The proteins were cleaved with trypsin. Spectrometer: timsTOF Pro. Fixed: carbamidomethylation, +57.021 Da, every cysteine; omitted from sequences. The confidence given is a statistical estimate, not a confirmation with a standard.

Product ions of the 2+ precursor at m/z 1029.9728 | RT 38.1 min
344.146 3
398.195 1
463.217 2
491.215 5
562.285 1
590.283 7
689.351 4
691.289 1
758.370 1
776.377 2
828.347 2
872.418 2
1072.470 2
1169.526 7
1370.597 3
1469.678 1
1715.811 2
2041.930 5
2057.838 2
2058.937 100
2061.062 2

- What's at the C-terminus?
  Residue: lysine (K).

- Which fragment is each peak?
  344.146 -> b3, 463.217 -> a4, 491.215 -> b4, 562.285 -> a5, 590.283 -> b5, 689.351 -> b6, 691.289 -> y7, 758.370 -> b7-H2O, 776.377 -> b7, 828.347 -> y8, 872.418 -> b8-H2O, 1072.470 -> y10, 1169.526 -> y11, 1370.597 -> y13, 1469.678 -> y14, 1715.811 -> y16, 2058.937 -> prec

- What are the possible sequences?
  * DLDFVVSNPPFHEGGGEDK, 0.99